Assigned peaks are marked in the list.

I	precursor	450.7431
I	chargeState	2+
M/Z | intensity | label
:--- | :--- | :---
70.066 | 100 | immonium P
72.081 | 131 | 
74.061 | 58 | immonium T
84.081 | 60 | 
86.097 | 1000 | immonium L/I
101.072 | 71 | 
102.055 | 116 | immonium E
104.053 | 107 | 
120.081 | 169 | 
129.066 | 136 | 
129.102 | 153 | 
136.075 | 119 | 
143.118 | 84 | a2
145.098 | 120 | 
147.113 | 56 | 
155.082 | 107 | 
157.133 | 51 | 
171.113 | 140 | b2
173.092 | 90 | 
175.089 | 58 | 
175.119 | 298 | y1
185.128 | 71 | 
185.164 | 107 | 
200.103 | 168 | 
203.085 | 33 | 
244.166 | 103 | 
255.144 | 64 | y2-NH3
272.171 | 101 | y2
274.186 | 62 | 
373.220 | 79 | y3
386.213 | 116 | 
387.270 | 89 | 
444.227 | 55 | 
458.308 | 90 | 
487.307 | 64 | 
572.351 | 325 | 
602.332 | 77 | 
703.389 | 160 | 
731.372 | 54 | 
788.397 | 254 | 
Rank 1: LGEDLTPR (0.98)
Calculated mass: 899.4712 Da; Bond coverage: 4 of 7; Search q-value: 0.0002; Order not shown by the fragments: L1-G2, E3-L5

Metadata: This sample is of Arabidopsis thaliana origin. The sample: strain: Col-0; material: root; treatment: biotin 150 µM, 1 h; extract: streptavidin pull-down of biotinylated proteins. Protease used: trypsin. MS/MS acquired on Q Exactive HF. Note that fragments of known charge are reported as if singly charged.